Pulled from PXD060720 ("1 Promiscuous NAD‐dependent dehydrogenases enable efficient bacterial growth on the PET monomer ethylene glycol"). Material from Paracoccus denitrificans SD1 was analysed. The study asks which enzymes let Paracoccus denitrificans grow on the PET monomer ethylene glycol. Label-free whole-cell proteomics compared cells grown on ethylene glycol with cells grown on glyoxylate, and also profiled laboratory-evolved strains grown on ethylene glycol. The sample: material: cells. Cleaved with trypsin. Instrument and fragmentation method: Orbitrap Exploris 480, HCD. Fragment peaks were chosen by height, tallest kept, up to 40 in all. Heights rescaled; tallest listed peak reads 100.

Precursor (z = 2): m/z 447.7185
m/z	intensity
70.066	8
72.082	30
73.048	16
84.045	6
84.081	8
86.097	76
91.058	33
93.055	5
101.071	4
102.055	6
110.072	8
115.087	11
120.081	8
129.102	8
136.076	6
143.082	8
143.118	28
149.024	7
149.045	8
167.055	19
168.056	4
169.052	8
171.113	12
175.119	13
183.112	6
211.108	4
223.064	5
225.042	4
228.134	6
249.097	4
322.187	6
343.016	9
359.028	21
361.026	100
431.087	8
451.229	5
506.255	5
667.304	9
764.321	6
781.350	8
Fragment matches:
175.119 → y1 +R
322.187 → y2 +F
451.229 → y3 +E
667.304 → y5 +TD
781.350 → y6 +N
228.134 → b2 +LN
764.321 → y6-NH3
211.108 → b2-NH3
84.045 → imm(E-H2O)
86.097 → imm(L/I)
102.055 → imm(E)
120.081 → imm(F)
Top hit: LNTDEFR [confident, 99%]
Modified residues: none; Mass error: -2.1 ppm; Intensity explained: 28%; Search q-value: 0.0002; From protein: Patatin (Pden_0721, A1AZY9); Organism: Paracoccus denitrificans; Neutral mass: 893.422 Da